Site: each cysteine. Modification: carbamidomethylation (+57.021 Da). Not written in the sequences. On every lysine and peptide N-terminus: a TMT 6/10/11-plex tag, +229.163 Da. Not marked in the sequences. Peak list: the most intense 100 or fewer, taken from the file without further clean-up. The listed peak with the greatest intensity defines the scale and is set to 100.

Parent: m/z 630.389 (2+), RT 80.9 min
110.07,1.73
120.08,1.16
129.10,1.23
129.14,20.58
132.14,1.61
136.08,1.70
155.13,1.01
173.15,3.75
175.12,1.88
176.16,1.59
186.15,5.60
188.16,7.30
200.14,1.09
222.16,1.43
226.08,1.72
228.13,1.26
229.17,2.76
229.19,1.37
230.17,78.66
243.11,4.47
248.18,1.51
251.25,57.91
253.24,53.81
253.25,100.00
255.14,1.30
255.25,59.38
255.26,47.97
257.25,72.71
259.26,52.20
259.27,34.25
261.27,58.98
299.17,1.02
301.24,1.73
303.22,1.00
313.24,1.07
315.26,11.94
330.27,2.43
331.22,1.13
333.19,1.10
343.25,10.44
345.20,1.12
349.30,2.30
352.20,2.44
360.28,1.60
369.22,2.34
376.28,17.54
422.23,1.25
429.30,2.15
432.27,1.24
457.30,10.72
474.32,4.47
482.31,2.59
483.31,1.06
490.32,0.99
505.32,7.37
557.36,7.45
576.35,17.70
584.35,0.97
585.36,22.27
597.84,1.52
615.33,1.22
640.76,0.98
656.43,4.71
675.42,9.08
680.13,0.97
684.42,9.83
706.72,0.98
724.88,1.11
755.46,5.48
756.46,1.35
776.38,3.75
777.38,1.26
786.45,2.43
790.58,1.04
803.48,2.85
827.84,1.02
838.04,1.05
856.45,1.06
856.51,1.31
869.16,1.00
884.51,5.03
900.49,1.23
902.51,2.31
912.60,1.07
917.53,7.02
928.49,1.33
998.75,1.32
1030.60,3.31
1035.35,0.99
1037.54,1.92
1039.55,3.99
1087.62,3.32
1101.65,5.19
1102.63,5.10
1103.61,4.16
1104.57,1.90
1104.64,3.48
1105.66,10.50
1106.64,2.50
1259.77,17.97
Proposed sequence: LNQVAEK
Estimated confidence: 0.99
Theoretical neutral mass: 1258.7651 Da
Share of listed intensity explained: 28%
Cleavages seen: 6 of 6
Residues the ladder does not order: none
Matched peaks:
mz,ion
129.14,reporter ion
230.17,intact tag
315.26,a1
343.25,b1
376.28,y1
429.30,a2
457.30,b2
505.32,y2
557.36,a3
576.35,y3
585.36,b3
656.43,a4
675.42,y4
684.42,b4
755.46,b5
786.45,y5-NH3
803.48,y5
856.51,a6
884.51,b6
917.53,y6
1259.77,precursor

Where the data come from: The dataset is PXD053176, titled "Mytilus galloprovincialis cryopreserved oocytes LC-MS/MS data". Source species: Mytilus galloprovincialis. Peptides were generated by digestion with trypsin. Mass spectrometer: LTQ Orbitrap Elite.